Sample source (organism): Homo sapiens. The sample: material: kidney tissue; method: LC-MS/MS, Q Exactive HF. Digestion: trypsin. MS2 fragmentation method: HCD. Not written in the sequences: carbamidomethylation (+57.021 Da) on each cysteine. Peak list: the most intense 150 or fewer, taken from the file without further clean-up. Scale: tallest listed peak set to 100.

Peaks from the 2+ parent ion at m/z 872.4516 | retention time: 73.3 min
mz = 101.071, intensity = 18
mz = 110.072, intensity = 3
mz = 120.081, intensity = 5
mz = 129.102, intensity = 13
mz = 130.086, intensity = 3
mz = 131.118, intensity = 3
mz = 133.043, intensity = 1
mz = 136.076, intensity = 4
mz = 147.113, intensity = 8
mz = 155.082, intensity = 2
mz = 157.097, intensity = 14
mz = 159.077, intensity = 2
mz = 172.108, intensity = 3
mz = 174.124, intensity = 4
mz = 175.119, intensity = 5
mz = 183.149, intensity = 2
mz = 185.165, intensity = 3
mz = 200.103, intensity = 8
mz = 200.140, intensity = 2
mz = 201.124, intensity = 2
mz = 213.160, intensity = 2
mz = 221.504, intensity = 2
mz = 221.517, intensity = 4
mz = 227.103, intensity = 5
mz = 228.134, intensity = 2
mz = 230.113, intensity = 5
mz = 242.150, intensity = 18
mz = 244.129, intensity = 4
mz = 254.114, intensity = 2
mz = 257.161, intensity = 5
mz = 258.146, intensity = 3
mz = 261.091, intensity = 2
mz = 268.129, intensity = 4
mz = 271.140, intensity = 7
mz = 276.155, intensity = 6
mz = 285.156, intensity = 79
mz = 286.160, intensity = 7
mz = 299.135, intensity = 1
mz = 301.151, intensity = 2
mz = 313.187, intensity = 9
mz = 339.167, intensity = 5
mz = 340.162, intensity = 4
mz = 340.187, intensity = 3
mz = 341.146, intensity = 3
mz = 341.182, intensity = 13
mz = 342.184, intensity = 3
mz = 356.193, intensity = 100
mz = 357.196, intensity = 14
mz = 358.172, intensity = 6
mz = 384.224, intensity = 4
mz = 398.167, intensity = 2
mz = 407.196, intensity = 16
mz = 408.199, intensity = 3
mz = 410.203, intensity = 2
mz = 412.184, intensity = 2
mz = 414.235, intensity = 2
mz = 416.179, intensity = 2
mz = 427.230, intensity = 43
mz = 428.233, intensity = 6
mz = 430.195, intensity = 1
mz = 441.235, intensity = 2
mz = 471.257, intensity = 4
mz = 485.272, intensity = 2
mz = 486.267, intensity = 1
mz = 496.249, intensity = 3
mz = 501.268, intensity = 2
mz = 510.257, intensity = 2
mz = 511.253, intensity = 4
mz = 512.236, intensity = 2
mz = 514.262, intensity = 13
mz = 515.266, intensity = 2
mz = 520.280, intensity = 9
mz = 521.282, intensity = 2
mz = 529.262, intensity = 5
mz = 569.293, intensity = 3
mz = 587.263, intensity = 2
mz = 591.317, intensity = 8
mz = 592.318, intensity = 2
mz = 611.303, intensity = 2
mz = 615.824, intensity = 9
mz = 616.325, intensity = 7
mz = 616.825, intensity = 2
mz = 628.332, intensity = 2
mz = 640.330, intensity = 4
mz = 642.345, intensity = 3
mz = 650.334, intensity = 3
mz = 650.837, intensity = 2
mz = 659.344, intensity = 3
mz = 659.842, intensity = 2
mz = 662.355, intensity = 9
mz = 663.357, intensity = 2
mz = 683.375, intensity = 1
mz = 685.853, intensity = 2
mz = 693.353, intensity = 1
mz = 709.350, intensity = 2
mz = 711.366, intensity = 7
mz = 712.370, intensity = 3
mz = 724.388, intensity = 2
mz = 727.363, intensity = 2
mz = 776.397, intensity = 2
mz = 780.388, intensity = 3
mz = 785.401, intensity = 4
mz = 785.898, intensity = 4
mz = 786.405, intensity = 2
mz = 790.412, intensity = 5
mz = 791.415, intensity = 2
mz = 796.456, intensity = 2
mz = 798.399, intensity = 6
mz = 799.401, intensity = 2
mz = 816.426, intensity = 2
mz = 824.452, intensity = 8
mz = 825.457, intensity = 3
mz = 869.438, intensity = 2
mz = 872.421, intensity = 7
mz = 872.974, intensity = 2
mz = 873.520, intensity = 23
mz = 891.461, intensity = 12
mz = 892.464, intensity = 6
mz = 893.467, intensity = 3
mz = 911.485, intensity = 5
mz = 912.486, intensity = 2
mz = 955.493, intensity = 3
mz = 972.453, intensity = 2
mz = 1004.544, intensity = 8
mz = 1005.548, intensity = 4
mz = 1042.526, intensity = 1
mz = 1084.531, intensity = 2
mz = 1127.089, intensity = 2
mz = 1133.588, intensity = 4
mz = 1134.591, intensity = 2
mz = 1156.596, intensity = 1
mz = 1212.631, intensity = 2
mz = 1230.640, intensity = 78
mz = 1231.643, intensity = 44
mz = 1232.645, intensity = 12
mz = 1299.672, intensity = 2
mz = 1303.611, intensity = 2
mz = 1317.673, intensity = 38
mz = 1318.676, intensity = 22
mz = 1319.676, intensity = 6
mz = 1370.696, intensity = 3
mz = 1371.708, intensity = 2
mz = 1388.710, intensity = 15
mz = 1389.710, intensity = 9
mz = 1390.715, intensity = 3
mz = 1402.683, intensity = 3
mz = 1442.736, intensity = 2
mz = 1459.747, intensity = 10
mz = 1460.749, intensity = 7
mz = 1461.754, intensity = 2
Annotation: [(147.113, "y1 +K"), (276.155, "y2 +E"), (407.196, "y3 +M"), (520.280, "y4 +I"), (591.317, "y5 +A"), (662.355, "y6 +A"), (790.412, "y7 +Q"), (891.461, "y8 +T"), (1004.544, "y9 +L"), (1133.588, "y10 +E"), (1230.640, "y11 +P"), (615.824, "y11(2+)"), (1317.673, "y12 +S"), (659.344, "y12(2+)"), (1388.710, "y13 +A"), (1459.747, "y14 +A"), (157.097, "b1 +[Carbamyl]-L"), (285.156, "b2 +Q"), (356.193, "b3 +A"), (427.230, "b4 +A"), (514.262, "b5 +S"), (130.086, "y1-NH3"), (258.146, "y2-H2O"), (1212.631, "y11-H2O"), (1299.672, "y12-H2O"), (650.334, "y12-H2O(2+)"), (1370.696, "y13-H2O"), (685.853, "y13-H2O(2+)"), (785.401, "y15-H2O(2+)"), (268.129, "b2-NH3"), (339.167, "b3-NH3"), (410.203, "b4-NH3"), (496.249, "b5-H2O"), (129.102, "a1"), (257.161, "a2"), (486.267, "a5"), (159.077, "internal AS"), (172.108, "internal QA-CO"), (200.103, "internal QA"), (227.103, "internal PE"), (230.113, "internal TQ"), (261.091, "internal ME"), (271.140, "internal QAA"), (301.151, "internal TQA"), (340.187, "internal PEL"), (358.172, "internal QAAS"), (384.224, "internal QAAI"), (414.235, "internal LTQA"), (441.235, "internal PELT"), (569.293, "internal PELTQ"), (640.330, "internal PELTQA"), (101.071, "immonium Q"), (286.160, "b2 iso1"), (357.196, "b3 iso1"), (408.199, "y3 iso1"), (428.233, "b4 iso1"), (515.266, "b5 iso1"), (521.282, "y4 iso1"), (592.318, "y5 iso1"), (616.325, "y11(2+) iso1"), (616.825, "y11(2+) iso2"), (650.837, "y12-H2O(2+) iso1"), (659.842, "y12(2+) iso1"), (663.357, "y6 iso1"), (785.898, "y15-H2O(2+) iso1"), (786.405, "y15-H2O(2+) iso2"), (791.415, "y7 iso1"), (892.464, "y8 iso1"), (893.467, "y8 iso2"), (1005.548, "y9 iso1"), (1134.591, "y10 iso1"), (1231.643, "y11 iso1"), (1232.645, "y11 iso2"), (1318.676, "y12 iso1"), (1319.676, "y12 iso2"), (1371.708, "y13-H2O iso1"), (1389.710, "y13 iso1"), (1390.715, "y13 iso2"), (1460.749, "y14 iso1"), (1461.754, "y14 iso2")]
Sequence: [Carbamyl]-LQAASPELTQAAIMEK
Certainty: 0.99
Lower-ranked matches: -
Chemical formula: C74H126N20O26S
Calculated monoisotopic mass: 1742.8873 Da
Error: +0.8 ppm
Explained intensity: 77%
Backbone bonds with an ion: 15 of 15
Precursor neutral mass: 1742.889 Da